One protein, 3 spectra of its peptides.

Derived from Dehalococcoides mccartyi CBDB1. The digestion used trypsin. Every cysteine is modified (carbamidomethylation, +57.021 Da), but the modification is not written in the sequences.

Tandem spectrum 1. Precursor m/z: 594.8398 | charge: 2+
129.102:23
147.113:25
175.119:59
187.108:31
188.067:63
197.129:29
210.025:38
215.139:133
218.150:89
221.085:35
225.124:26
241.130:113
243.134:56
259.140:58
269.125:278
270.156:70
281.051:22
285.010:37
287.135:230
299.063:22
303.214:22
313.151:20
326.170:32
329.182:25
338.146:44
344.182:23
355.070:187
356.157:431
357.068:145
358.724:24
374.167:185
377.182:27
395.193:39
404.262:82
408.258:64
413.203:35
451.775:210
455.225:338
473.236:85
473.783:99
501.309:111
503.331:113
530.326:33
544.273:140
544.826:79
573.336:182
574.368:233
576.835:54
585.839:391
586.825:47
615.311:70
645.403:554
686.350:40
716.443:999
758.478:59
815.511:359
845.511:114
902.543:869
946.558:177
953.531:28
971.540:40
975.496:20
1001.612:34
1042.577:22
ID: (carb)-GSVSVAAAVTKR
Assignment confidence: fairly high
Fragment ions: y1+ = 175.119 | int(SV) = 187.108 | b2+ = 188.067 | a3+ = 259.140 | b3-H2O+ = 269.125 | b3+ = 287.135 | y2+ = 303.214 | int(SVAA) = 329.182 | b4-H2O+ = 356.157 | y7++ = 358.724 | b4+ = 374.167 | y3+ = 404.262 | y8++ = 408.258 | y9++ = 451.775 | b5-H2O+ = 455.225 | b5+ = 473.236 | y10++ = 501.309 | y4+ = 503.331 | b6+ = 544.273 | y11++ = 544.826 | y5+ = 574.368 | precursor-H2O++ = 585.839 | b7+ = 615.311 | y6+ = 645.403 | b8+ = 686.350 | y7+ = 716.443 | y8+ = 815.511 | y9+ = 902.543 | y10+ = 1001.612

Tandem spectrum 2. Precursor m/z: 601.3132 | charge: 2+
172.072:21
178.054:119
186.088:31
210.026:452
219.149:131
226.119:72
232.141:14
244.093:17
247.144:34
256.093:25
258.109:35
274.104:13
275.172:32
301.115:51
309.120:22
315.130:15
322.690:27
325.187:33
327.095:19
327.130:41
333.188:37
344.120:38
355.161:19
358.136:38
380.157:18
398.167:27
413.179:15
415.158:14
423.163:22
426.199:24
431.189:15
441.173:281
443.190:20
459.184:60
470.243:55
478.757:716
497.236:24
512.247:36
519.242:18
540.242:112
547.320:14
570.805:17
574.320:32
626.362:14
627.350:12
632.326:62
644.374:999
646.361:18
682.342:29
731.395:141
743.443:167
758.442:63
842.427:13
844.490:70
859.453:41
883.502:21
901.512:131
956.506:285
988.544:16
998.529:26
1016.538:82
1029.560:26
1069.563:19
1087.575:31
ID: (carb)-AADGTVPTITGR
Assignment confidence: fairly high
Fragment ions: b2+ = 186.088 | y2+ = 232.141 | int(ADG) = 244.093 | int(DGT-H2O) = 256.093 | int(DGT) = 274.104 | b3+ = 301.115 | y6++ = 322.690 | y3+ = 333.188 | b4+ = 358.136 | a5+ = 431.189 | b5-H2O+ = 441.173 | b5+ = 459.184 | b6-H2O+ = 540.242 | y5+ = 547.320 | y6-H2O+ = 626.362 | y6-NH3+ = 627.350 | y6+ = 644.374 | y7+ = 743.443 | y8+ = 844.490 | y9-H2O+ = 883.502 | y9+ = 901.512 | y10-H2O+ = 998.529 | y10+ = 1016.538 | y11-H2O+ = 1069.563 | y11+ = 1087.575

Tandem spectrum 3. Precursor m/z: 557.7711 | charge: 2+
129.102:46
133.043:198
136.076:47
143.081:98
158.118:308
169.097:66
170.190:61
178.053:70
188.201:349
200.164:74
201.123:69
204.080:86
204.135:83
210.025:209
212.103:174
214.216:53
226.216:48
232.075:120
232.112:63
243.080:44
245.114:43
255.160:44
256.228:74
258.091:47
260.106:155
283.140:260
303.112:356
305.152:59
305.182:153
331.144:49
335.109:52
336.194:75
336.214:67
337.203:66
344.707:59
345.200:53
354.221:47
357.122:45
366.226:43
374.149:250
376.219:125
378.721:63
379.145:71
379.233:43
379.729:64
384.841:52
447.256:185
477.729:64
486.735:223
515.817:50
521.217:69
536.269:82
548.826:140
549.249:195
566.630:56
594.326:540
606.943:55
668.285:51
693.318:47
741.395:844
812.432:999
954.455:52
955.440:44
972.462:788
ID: (carb)-VCAFFAATGK
Assignment confidence: fairly high
Fragment ions: y1-H2O+ = 129.102 | Imm-C(cam) = 133.043 | b1+ = 143.081 | int(CA-CO) = 204.080 | y2+ = 204.135 | int(CA) = 232.075 | b2+ = 303.112 | y3+ = 305.182 | b3+ = 374.149 | y4+ = 376.219 | int(CAF) = 379.145 | y5+ = 447.256 | y9-H2O++ = 477.729 | y9++ = 486.735 | b4+ = 521.217 | y6+ = 594.326 | b5+ = 668.285 | y7+ = 741.395 | y8+ = 812.432 | y9-H2O+ = 954.455 | y9-NH3+ = 955.440 | y9+ = 972.462

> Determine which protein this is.
Formate dehydrogenase, major subunit (fdnG, A0A916KLL6).

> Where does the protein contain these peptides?
VCAFFAATGK (394-403), GSVSVAAAVTKR (907-918), AADGTVPTITGR (976-987).

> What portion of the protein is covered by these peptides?
Residue count: 34 covered of 993 total (3%).